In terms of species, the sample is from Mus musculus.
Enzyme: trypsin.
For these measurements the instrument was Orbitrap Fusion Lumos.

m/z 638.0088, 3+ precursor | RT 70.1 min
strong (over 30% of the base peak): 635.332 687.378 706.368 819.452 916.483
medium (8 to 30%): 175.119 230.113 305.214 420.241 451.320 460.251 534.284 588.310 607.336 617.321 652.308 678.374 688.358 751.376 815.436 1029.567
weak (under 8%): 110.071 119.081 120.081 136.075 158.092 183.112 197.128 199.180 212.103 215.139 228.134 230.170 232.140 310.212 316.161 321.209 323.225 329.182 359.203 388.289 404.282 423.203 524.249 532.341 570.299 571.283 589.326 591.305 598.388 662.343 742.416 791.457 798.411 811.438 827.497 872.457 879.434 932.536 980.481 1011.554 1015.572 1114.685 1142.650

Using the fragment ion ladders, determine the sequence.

Precursor m/z 638.0088, charge 3+, neutral mass 1911.005 Da.

The y series goes from the C-terminus, and its starting value is water plus a proton (19.018):
y1 175.119: +156.101 = R
y3 423.203: +248.084 = perhaps M(+15.99) + T (order unknown)
y4 524.249: +101.046 = T
y5 652.308: +128.059 = Q
y6 751.376: +99.068 = V
y7 879.434: +128.058 = Q
y8 980.481: +101.047 = T
Spacing between the final y ion and MH+: 931.53 = a gap, left open

Beginning at a proton (1.007), read the b ions from the N-terminus:
b1 420.241: +419.234 = D with the terminal +304.21
b2 534.284: +114.043 = N
b3 635.332: +101.048 = T
b4 706.368: +71.036 = A
b5 819.452: +113.084 = L/I
b6 932.536: +113.084 = L/I

Combined: (+304.21)-DNTALLTQVQT<248.084>R. These steps give only the mass of each gap. Each L may be isoleucine.

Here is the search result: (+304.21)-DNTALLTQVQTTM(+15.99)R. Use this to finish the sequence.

Gap 248.084 -> TM(+15.99) (248.083)
The peptide's calculated mass is 1911.006 Da.

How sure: 99%
Fragment ions:
  706.368 b4
  819.452 b5
  635.332 b3
  916.483 y8-CH4SO
  687.378 y6-CH4SO
  617.321 b3-H2O
  588.310 y5-CH4SO
  815.436 y7-CH4SO
  534.284 b2
  678.374 a4
  1029.567 y9-CH4SO
  420.241 b1
  460.251 y12^3
  652.308 y5
  688.358 b4-H2O
  607.336 a3
  751.376 y6
  175.119 y1
  230.113 int(TQ)
  305.214 tag ion
  791.457 a5
  980.481 y8
  524.249 y4
  932.536 b6
  879.434 y7
  1142.650 y10-CH4SO
  359.203 y3-CH4SO
  423.203 y3
  1015.572 b7-H2O
  228.134 int(QV)
  215.139 int(LT)
  197.128 int(LT-H2O)
  212.103 y3^2
  329.182 int(TQV)
  158.092 y1-NH3